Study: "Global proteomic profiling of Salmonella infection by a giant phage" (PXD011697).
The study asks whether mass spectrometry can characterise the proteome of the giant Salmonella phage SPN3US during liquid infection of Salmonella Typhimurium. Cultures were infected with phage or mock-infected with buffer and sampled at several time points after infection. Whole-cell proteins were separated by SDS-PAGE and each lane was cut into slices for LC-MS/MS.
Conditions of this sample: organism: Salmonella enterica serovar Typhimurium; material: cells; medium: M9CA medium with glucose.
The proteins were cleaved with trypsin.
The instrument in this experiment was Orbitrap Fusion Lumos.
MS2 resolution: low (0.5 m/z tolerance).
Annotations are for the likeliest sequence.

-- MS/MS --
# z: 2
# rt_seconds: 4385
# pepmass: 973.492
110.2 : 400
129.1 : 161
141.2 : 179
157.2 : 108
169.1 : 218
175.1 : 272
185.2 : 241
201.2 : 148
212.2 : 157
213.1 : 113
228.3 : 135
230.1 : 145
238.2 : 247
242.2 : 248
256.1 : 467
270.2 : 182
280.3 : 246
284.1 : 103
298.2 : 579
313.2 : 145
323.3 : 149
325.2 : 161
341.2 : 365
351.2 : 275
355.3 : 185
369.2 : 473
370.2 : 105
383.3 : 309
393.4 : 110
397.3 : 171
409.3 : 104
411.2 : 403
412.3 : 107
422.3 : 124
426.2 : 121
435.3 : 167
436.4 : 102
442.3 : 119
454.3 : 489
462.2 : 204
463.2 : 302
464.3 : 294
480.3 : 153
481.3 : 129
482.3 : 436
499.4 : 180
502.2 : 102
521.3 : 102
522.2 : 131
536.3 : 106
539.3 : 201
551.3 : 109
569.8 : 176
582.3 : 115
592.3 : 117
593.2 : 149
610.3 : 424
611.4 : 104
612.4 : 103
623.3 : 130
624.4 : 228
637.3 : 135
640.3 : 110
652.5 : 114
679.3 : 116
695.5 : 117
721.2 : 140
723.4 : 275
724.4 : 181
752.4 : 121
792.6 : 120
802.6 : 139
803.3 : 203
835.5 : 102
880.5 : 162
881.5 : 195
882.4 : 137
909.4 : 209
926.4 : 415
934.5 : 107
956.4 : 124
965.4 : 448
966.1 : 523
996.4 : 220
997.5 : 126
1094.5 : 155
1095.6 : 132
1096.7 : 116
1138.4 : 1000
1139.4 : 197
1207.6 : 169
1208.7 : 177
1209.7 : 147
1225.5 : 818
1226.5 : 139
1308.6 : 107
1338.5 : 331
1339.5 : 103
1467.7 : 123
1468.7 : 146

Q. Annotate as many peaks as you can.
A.
- 175.1: y1 +R
- 536.3: y4 +FLT
- 880.5: y7 +ESQ
- 1094.5: y9 +VD
- 1207.6: y10 +L
- 802.6: y13++ +HC(+57.02)V
- 230.1: b2 +QT
- 480.3: b4 +IH
- 640.3: b5 +C(+57.02)
- 157.2: y1-H2O
- 212.2: b2-H2O
- 325.2: b3-H2O
- 462.2: b4-H2O
- 463.2: b4-NH3
- 623.3: b5-NH3
- 721.2: b6-H2O
- 835.5: b7-NH3
- 934.5: b8-NH3
- 965.4: p-NH3++
- 110.2: immonium H
- 1095.6: y9 M+1

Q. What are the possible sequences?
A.
- QTIHC(+57.02)VLVDESQFLTR (99%)

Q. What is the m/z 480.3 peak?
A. m/z 480.3 is labelled b4, which refers to the first 4 residues (QTIH), charge 1+.